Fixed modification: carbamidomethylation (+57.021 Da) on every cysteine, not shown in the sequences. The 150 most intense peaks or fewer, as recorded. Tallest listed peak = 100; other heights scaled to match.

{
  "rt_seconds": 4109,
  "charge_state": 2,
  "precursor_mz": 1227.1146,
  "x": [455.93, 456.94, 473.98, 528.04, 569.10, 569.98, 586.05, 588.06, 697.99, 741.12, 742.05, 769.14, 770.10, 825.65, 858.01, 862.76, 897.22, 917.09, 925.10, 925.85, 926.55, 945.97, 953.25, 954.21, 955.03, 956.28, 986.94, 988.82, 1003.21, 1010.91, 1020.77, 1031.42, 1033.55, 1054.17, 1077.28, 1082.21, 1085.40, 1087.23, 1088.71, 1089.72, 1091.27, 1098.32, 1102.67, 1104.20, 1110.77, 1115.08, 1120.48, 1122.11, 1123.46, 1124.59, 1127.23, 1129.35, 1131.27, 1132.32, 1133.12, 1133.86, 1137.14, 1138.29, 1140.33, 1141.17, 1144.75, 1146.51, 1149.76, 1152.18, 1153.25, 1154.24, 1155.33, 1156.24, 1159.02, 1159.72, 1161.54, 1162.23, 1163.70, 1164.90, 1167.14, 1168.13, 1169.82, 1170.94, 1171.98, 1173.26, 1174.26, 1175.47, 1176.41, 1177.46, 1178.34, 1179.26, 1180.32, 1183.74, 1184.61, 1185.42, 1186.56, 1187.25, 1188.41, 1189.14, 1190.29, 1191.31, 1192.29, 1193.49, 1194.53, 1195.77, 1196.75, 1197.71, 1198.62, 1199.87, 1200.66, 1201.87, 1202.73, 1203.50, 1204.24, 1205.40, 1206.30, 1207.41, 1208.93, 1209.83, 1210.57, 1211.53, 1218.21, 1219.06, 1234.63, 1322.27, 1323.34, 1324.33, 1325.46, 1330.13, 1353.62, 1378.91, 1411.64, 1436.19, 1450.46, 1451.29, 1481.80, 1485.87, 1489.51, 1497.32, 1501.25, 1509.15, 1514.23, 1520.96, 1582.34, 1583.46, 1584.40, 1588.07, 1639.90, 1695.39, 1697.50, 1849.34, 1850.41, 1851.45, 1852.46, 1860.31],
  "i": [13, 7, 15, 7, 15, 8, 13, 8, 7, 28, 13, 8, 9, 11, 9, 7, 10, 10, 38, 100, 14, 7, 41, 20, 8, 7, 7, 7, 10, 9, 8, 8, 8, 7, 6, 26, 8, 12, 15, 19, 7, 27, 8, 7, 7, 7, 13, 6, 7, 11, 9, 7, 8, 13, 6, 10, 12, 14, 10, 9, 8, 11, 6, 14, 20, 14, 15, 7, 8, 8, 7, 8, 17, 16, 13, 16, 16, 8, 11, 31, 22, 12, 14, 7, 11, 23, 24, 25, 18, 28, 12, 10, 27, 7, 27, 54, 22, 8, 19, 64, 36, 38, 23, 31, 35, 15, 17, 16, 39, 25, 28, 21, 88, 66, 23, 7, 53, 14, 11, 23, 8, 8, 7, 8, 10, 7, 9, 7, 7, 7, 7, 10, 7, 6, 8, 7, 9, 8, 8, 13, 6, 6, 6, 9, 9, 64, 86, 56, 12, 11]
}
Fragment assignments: y8 = 953.25 | y17++ = 925.85 | b10 = 1131.27 | b11 = 1188.41 | b4-NH3 = 473.98 | b5-H2O = 586.05 | y6 or b7-NH3 = 741.12 | parent-H2O++ = 1218.21 | y8 13C = 954.21
Top hit: QFNTIPGLMEGLAKPDYATCVK (90%)
Modifications: only the fixed ones
Precursor mass error: +0.6 ppm
Explained intensity: 12%
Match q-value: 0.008

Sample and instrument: Untargeted LC-MS runs of samples labelled Opuntia (prickly pear cactus), in two groups coded E and EndoR that were acquired on different occasions. For digestion, trypsin was used. Fragmentation technique: CID. Fragments were measured at unit resolution, so match them within 0.5 m/z.